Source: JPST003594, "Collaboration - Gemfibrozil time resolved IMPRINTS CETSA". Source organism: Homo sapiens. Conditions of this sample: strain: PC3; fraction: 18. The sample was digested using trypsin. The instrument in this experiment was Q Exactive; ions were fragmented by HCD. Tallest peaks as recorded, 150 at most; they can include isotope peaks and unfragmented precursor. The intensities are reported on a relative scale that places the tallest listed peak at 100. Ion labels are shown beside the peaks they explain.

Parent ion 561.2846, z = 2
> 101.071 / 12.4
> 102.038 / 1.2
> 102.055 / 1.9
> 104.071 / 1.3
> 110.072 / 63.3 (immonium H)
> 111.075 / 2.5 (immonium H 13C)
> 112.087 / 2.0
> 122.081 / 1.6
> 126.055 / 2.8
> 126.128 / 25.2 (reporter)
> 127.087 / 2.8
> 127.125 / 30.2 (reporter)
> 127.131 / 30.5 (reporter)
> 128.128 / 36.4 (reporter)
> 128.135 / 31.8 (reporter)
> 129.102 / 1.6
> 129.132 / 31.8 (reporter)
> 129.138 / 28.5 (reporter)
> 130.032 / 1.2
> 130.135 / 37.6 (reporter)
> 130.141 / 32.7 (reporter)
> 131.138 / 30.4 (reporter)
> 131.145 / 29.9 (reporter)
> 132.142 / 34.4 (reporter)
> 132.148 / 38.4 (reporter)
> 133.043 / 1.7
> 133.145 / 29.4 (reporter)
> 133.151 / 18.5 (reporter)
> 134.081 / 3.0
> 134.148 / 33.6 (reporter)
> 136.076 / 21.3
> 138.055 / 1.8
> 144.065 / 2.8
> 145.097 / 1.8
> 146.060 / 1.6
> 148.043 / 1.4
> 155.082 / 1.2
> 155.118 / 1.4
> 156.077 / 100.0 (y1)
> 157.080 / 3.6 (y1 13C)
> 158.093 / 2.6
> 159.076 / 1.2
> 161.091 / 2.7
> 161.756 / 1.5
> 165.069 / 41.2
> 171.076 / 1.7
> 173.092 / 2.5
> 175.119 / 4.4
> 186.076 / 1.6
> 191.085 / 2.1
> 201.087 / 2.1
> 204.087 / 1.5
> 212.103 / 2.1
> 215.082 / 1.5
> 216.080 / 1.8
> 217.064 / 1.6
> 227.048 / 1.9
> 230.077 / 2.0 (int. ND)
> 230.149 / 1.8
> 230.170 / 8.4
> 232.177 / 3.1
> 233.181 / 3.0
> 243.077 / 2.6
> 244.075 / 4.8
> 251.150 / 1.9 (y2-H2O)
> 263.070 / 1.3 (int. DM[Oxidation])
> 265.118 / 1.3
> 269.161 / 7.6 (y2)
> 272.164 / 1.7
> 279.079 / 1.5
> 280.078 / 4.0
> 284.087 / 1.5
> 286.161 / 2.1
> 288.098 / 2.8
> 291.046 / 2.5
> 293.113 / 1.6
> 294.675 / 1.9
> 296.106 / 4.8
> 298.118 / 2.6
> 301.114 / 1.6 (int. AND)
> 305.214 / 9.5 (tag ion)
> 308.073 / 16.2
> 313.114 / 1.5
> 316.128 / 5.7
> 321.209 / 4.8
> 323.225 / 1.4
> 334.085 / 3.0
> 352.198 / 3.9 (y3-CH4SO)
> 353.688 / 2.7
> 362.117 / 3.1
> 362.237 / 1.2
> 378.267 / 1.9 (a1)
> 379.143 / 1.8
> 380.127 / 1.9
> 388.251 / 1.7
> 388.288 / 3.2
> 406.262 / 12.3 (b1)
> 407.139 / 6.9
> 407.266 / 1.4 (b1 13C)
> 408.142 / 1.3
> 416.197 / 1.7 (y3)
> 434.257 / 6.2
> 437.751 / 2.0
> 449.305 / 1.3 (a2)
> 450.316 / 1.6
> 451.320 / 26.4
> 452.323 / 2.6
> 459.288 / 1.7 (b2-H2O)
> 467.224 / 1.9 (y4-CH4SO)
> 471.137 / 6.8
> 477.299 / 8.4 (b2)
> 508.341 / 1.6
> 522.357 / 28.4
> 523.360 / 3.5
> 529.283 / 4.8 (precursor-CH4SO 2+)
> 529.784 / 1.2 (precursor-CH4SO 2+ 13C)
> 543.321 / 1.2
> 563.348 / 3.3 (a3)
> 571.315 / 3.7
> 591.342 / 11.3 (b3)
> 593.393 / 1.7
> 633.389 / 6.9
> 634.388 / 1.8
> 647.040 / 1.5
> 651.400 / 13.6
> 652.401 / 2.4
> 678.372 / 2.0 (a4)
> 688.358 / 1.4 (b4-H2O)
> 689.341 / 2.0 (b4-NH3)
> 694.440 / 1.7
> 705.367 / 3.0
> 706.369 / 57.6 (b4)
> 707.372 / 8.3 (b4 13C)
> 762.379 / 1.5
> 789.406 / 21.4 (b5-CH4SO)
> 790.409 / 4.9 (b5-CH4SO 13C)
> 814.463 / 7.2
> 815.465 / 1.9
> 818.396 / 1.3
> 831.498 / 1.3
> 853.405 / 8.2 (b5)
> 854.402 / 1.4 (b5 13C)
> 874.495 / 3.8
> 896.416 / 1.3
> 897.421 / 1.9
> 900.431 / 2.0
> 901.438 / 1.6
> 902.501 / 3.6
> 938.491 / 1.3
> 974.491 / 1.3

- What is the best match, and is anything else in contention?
  [TMTpro]-TANDM[Oxidation]IH, 0.99